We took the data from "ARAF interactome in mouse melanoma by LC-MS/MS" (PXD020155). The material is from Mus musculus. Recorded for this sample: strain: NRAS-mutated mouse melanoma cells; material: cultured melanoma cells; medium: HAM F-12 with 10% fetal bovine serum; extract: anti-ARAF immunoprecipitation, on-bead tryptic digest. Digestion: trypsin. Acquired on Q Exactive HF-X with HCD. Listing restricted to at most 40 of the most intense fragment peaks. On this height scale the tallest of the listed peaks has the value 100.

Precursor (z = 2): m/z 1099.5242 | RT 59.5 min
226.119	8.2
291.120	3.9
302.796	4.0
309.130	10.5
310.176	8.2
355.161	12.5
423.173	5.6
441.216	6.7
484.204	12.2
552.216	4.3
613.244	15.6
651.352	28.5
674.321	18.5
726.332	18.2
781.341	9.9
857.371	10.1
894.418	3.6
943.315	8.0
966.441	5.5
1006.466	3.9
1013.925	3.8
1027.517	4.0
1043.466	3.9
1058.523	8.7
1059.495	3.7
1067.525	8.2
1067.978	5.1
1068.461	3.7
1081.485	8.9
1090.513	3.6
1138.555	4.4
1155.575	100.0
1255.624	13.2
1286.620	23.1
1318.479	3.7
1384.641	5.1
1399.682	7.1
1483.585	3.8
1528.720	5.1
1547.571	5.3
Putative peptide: SVPQEEEIMPPSSLPSNNSR (90%)
Theoretical neutral mass: 2197.0321 Da; Precursor mass error: +0.8 ppm; Explained intensity: 61%; Source protein: Fragile X messenger ribonucleoprotein 1 (Fmr1, P35922); Order taken from the database: S1-V2, P3-E6, P11-L14, P15-R20
Peaks accounted for: 1155.575 y11 | 1286.620 y12 | 674.321 y6 | 726.332 int(PQEEEI) | 613.244 int(PQEEE) | 355.161 int(PQE) | 484.204 int(PQEE) | 781.341 b7-H2O | 1058.523 y10 | 226.119 int(PQ) | 1399.682 y13 | 1528.720 y14 | 1138.555 y11-NH3 | 1006.466 y18++ | 1043.466 b9 | 894.418 b8-H2O | 1090.513 p-H2O++